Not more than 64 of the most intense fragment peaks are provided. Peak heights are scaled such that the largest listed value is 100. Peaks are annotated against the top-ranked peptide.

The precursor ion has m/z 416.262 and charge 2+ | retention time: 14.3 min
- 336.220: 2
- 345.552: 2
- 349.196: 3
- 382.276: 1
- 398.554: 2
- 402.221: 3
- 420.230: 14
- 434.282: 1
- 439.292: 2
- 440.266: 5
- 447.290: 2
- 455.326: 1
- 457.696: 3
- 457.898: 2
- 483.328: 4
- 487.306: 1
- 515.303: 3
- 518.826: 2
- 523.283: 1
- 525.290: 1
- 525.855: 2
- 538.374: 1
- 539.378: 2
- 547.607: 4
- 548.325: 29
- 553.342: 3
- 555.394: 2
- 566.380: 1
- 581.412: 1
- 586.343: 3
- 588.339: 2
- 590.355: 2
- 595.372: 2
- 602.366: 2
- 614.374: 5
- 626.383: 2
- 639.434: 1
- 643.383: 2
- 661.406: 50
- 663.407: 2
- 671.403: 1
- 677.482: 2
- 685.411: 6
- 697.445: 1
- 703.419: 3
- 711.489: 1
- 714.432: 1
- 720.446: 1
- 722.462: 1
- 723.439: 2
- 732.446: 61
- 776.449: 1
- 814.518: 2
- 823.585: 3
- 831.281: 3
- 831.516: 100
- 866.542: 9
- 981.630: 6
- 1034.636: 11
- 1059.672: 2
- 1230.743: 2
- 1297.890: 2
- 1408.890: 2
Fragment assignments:
y3	349.196
y4	420.230
y5	548.325
y6	661.406
y7	732.446
b5	483.328
b6	614.374
b7	685.411
y4-H2O	402.221
p	831.516
Peptide matches:
1. VAIKAMAK [confident, 99%]
Calculated mass: 830.5048 Da
Intensity explained: 69%
Bond coverage: 7 of 7
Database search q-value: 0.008
Observed mass: 830.509 Da

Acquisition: Sample source (organism): Homo sapiens. Sample details: material: pancreatic islets; clinical group: non-diabetic donor; treatment: none (untreated); extract: HLA class I-bound peptides (W6/32 immunoprecipitation). The samples were not digested with a protease. The data come from timsTOF SCP.